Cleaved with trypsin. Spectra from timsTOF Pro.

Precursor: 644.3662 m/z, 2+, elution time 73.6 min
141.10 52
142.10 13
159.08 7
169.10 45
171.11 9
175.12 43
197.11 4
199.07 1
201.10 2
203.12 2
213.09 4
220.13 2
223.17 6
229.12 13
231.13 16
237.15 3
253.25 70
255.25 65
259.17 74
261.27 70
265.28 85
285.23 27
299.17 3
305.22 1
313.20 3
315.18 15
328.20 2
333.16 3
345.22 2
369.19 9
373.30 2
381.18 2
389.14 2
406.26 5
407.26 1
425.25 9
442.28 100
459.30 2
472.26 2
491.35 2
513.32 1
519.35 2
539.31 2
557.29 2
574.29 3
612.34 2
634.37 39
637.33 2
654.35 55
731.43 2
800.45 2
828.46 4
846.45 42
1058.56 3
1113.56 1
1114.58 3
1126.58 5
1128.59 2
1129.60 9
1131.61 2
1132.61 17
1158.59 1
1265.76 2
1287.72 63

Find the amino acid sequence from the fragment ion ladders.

From precursor m/z 644.3662 and charge 2+, the neutral mass comes to 1286.718 Da.

The y ions, taken from the C-terminus, build up from water plus a proton (19.018):
y1 175.12: +156.10 = R
y3 345.22: +170.10 = a gap that may be A + V, or G + L/I (this step gives no order)
y4 442.28: +97.06 = P
y6 654.35: +212.07 = a gap that may be D + P (this step gives no order)
Spacing between the final y ion and MH+: 633.38 = a gap that this step does not resolve

Stepping through the b ions from the N-terminus, beginning from a proton (1.007):
b1 406.26: +405.25 = T with the terminal +304.21
b2 519.35: +113.09 = L/I
b3 634.37: +115.02 = D
b4 731.43: +97.06 = P
b5 846.45: +115.02 = D

The steps fix (+304.21)-TLDPDP<gap 170.10>R, where a mass stands for residues that they leave open. L stands for leucine or isoleucine, which have the same mass.

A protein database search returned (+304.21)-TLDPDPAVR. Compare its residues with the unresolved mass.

170.10 Da is AV, whose residues add up to 170.106.
Its calculated mass is 1286.716 Da, and the precursor gives 1286.718.

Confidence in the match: 0.99
Ions assigned:
y1	175.12
y3	345.22
y4	442.28
y6	654.35
b1	406.26
b2	519.35
b3	634.37
b4	731.43
b5	846.45
y3-NH3	328.20
y4-NH3	425.25
y6-NH3	637.33
a2	491.35
parent	1287.72
tag ion	305.22